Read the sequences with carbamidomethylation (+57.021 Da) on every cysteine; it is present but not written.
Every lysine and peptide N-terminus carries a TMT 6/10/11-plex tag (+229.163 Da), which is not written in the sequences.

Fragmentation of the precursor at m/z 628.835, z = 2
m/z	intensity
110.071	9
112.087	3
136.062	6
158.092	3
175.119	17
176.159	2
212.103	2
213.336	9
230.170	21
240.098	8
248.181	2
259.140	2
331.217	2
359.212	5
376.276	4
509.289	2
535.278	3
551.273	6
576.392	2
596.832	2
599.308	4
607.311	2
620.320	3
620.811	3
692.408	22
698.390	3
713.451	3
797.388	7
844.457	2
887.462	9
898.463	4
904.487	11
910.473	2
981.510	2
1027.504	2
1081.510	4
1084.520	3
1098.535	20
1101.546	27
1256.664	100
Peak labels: y1 (175.119); y8 (898.463); b1 (359.212); b5 (797.388); b6 (910.473); b7 (981.510); y1-NH3 (158.092); y2-NH3 (259.140); a1 (331.217); prec-NH3(2+) (620.320); prec (1256.664); R-NH3 immonium (112.087); intact tag (230.170)
Assignment: EYSTSIATR [0.90]
Chemical formula: C51[13C]4H90N13[15N]O19 | Bond coverage: 5 of 8 | Protein's organism: Homo sapiens

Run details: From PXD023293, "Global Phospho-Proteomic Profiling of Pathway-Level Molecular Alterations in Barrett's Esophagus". The material is from Homo sapiens. Recorded for this sample: material: esophageal biopsy; multiplexed: Barrett's esophagus, paired adjacent normal and non-Barrett's control biopsies. The sample was digested using trypsin. Note that the instrument was Q Exactive HF-X. The software merged each recognised isotope cluster into one peak at charge 1.